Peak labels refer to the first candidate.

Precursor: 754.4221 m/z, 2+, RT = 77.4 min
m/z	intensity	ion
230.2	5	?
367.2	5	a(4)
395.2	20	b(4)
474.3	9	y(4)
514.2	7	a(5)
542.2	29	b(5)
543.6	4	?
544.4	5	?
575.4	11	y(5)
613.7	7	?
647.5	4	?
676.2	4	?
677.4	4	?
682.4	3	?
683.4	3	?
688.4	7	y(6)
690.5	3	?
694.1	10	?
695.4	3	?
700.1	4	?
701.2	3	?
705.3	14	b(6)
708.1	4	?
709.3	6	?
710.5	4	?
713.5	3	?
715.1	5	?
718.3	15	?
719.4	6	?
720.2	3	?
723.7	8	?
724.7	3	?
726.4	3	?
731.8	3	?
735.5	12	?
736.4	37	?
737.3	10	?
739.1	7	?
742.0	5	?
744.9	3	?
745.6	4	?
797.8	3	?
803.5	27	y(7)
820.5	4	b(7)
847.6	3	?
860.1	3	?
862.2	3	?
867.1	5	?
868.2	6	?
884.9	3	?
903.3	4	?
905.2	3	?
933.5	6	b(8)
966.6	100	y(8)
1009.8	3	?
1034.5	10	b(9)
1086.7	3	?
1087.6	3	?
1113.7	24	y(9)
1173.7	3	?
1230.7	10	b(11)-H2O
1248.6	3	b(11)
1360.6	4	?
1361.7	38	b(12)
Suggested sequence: (pyro)-QGILFYDITTLLK (almost certain)
PTMs: cyclisation to pyroglutamate on the N-terminus; Formula: C73H114N14O20; Monoisotopic mass: 1506.8334 Da; Bond coverage: 8 of 12; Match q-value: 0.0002

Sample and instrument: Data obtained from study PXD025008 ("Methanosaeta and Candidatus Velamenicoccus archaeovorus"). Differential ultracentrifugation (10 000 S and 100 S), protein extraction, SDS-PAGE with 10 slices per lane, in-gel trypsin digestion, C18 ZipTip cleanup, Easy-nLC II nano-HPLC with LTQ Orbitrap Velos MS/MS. Sample conditions: run type: fraction series; organism: Methanosaeta and Candidatus Velamenicoccus archaeovorus (enrichment culture); material: cells; medium: methanogenic medium with limonene as carbon source; extract: 10 000 S pellet (10kS cells); fraction: gel slice 01. Enzymatic digestion was performed using trypsin. MS2 spectra: CID, acquired on LTQ Orbitrap Velos. MS2 resolution: low (0.5 m/z tolerance).